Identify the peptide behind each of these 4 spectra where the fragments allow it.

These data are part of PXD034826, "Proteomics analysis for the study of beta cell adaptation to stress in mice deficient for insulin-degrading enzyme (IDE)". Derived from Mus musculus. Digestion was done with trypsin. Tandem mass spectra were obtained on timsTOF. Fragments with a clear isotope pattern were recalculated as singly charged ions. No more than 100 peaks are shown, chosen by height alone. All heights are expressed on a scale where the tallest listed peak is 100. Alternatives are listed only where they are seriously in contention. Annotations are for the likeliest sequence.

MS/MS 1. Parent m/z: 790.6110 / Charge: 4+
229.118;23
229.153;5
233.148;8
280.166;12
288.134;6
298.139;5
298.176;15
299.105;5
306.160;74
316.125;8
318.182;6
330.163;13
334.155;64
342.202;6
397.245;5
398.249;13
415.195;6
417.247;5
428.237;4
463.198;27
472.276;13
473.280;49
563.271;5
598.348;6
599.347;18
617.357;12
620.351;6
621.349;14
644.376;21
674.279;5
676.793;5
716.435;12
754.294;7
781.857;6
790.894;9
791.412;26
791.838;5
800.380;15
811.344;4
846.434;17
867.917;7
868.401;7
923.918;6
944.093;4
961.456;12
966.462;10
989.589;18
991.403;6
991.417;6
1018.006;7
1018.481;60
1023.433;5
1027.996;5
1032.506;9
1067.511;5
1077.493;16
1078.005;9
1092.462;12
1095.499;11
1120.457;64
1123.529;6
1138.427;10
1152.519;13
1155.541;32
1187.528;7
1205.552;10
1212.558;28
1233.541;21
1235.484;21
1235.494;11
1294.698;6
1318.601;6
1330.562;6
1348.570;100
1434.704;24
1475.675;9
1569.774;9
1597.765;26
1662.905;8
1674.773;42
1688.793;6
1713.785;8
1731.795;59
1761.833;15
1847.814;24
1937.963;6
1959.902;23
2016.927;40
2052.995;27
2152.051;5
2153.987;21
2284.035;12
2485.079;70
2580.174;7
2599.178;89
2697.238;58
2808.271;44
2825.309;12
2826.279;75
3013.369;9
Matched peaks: 644.376 y5; 846.434 y7 +SD; 961.456 y8 +D; 1018.481 y9 +G; 1155.541 y10 +H; 1318.601 y11 +Y; 1674.773 y15; 923.918 y16++ +D(+57.02); 1959.902 y17 +I; 2016.927 y18 +G; 2153.987 y19 +H; 1077.493 y19++; 2485.079 y22 +SDE; 2697.238 y24 +VI; 2826.279 y25 +E; 334.155 b2 +FW; 463.198 b3 +E; 2580.174 y23-H2O; 2808.271 y25-H2O; 306.160 a2; 342.202 internal-EVI; 415.195 internal-WEV
Best match: FWEVISDEHGID(+57.02)PTGTYHGDSDLQLDR
Confidence: 0.35
Lower-ranked matches: FWEVISDEHGIDPTGTYH(+57.02)GDSDLQLDR (confidence 0.15); FWEVISDEH(+57.02)GIDPTGTYHGDSDLQLDR (confidence 0.10)
The doubt is over which residue is modified.

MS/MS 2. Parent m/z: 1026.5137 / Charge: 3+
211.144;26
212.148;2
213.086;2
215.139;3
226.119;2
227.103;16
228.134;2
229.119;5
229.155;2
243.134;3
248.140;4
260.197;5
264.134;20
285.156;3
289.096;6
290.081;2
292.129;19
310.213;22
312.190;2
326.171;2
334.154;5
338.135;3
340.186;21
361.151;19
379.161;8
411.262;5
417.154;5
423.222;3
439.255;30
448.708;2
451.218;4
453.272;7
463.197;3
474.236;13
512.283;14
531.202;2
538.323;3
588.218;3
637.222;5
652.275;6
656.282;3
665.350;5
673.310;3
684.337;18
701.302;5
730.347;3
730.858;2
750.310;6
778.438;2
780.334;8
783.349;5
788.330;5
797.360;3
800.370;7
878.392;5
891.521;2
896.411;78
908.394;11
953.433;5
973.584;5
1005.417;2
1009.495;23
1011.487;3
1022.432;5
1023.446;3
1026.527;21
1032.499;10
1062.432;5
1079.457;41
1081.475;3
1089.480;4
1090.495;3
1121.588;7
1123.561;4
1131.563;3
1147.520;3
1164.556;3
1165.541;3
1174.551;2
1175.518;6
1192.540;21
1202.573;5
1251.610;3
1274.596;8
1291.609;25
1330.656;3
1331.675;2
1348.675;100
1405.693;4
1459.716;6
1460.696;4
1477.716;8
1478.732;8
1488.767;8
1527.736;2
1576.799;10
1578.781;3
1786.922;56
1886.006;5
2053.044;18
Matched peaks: 260.197 y2 +LK; 512.283 y4 +HD; 684.337 y6 +GD; 896.411 y8 +PD; 448.708 y8++; 1009.495 y9 +L; 1251.610 y11 +EI; 1348.675 y12 +P; 1477.716 y13 +E; 1786.922 y16 +PIV; 1886.006 y17 +V; 292.129 b2 +(+57.02)-YA; 379.161 b3 +S; 652.275 b5 +IC(+57.02); 780.334 b6 +Q; 908.394 b7 +Q; 1022.432 b8 +N; 1079.457 b9 +G; 1192.540 b10 +I; 1291.609 b11 +V; 334.154 y6-NH3++; 878.392 y8-H2O; 1330.656 y12-H2O; 1459.716 y13-H2O; 1460.696 y13-NH3; 361.151 b3-H2O; 474.236 b4-H2O; 1005.417 b8-NH3; 1062.432 b9-NH3; 1175.518 b10-NH3; 264.134 a2; 211.144 internal-PI; 213.086 internal-PD; 215.139 internal-EI-CO; 227.103 internal-EP; 229.119 internal-VE; 243.134 internal-EI; 285.156 internal-NGI; 289.096 internal-C(+57.02)Q; 310.213 internal-IVP; 326.171 internal-VEP; 340.186 internal-PEI; 417.154 internal-C(+57.02)QQ; 439.255 internal-PIVE; 453.272 internal-PEIL; 637.222 internal-PDGDHD; 665.350 internal-PIVEPE; 212.148 internal-PI M+1; 1478.732 y13 M+1
Best match: (+57.02)-YASIC(+57.02)QQNGIVPIVEPEILPDGDHDLK
Confidence: 0.70

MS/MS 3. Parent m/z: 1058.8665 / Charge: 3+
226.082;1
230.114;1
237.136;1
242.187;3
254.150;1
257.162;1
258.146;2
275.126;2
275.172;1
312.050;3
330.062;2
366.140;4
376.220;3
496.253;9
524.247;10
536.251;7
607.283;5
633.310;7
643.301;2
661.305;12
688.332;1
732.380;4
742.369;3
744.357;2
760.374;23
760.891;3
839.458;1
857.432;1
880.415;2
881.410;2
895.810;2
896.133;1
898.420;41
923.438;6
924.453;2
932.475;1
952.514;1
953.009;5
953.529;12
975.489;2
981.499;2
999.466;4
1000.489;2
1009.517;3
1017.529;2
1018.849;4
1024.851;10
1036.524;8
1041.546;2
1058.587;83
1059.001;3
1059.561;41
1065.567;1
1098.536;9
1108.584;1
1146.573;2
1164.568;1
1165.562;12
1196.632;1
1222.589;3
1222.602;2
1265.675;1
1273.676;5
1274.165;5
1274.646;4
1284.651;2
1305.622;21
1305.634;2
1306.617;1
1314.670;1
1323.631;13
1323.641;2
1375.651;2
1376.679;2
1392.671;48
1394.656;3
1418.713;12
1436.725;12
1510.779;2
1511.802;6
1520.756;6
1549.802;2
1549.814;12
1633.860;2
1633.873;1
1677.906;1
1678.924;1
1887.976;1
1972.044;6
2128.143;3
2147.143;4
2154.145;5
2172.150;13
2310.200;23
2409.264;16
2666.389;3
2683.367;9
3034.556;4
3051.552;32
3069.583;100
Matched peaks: nothing assigned
Best match: no peptide assigned

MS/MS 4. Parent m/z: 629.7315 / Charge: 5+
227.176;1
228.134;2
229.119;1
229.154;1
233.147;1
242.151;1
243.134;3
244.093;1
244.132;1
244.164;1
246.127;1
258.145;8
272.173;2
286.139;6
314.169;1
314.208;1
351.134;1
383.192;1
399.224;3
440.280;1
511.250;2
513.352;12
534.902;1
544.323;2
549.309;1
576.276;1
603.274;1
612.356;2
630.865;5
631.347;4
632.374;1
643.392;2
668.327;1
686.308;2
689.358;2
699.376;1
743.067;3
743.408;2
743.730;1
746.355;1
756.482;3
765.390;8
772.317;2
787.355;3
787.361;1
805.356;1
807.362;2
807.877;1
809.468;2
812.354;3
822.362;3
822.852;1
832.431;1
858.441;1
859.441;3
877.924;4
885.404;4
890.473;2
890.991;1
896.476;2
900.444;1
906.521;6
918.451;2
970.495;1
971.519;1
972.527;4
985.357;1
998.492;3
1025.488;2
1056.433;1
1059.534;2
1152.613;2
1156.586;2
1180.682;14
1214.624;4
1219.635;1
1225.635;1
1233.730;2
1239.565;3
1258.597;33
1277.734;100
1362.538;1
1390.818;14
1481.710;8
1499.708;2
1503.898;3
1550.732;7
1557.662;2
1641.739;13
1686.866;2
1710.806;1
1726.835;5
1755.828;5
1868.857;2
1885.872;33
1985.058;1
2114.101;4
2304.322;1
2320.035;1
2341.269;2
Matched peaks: 513.352 y4; 1180.682 y10; 1277.734 y11 +P; 1390.818 y12 +L; 1503.898 y13 +I; 1985.058 y17; 2114.101 y18 +E; 743.067 y19+++ +L; 244.132 b2 +KD; 603.274 b7; 918.451 b10 +TTL; 1481.710 b15; 1641.739 b16 +C(+57.02); 877.924 b17++ +I; 686.308 b8-H2O; 787.355 b9-H2O; 900.444 b10-H2O; 227.176 internal-LL; 243.134 internal-LE; 314.169 internal-LEA; 743.408 y19+++ M+1
Best match: KDGSASGTTLLEALDC(+57.02)ILPPTRPTDKPLR and a sodium ion in place of a proton (+21.982 Da), position not fixed by the fragments
Confidence: 0.40